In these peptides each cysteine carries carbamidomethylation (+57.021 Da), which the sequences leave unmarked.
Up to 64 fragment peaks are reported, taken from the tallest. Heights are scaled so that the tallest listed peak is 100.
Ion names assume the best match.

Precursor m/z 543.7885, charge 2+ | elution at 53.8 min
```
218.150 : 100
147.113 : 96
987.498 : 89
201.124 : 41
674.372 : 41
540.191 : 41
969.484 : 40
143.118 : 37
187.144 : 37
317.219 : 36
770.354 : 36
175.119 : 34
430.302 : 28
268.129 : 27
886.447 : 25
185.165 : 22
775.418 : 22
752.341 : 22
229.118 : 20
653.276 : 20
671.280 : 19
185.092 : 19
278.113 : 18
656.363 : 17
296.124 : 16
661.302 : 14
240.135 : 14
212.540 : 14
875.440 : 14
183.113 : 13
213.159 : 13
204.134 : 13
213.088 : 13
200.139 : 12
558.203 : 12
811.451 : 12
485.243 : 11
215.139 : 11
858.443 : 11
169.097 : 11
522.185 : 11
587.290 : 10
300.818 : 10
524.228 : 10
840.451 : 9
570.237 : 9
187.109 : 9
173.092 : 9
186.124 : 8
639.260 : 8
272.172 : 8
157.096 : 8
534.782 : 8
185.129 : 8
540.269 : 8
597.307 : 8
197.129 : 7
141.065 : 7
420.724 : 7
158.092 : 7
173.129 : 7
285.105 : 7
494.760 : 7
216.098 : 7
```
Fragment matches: y1 at 147.113, int T(-18.01)T-CO at 157.096, int T(-18.01)T at 185.092, int LV-CO at 185.165, y2-H2O at 200.139, a2 at 201.124, int ET(-18.01) at 213.088, int LV at 213.159, y2 at 218.150, b2 at 229.118, y3 at 317.219, y8-H2O++ at 420.724, y4 at 430.302, y9-H2O++ at 485.243, prec-H2O++ at 534.782, b6-H2O at 639.260, y6-H2O at 656.363, y6 at 674.372, b7-H2O at 752.341, b7 at 770.354, y7 at 775.418, y8-H2O at 840.451, y9-H2O at 969.484, y9 at 987.498
Best candidate: VET(-18.01)TEDLVAK (fairly confident)
Formula: C47H79N11O18
Precursor mass error: +1.8 ppm
Share of listed intensity explained: 56%
Cleavages seen: 8 of 9
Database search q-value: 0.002
From protein: Electron transfer flavoprotein subunit beta (Etfb, Q68FU3)
Position in protein: 239-248
Species: Rattus norvegicus
Neutral mass: 1085.562 Da
Stretches of unproven order: E5-D6

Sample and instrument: The sample was taken from Rattus norvegicus. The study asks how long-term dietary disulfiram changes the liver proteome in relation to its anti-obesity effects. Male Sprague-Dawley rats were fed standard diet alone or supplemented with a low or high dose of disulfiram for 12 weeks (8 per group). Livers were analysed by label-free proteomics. Liver homogenized in sodium deoxycholate buffer, reduced/alkylated (TCEP, chloroacetamide), trypsin digested, SDB-RPS StageTip cleanup; nanoLC C18 120 min gradient, Q Exactive HF-X DDA top20 HCD positive mode; MaxQuant LFQ. Proteins were cut into peptides with trypsin. MS/MS fragmentation: HCD.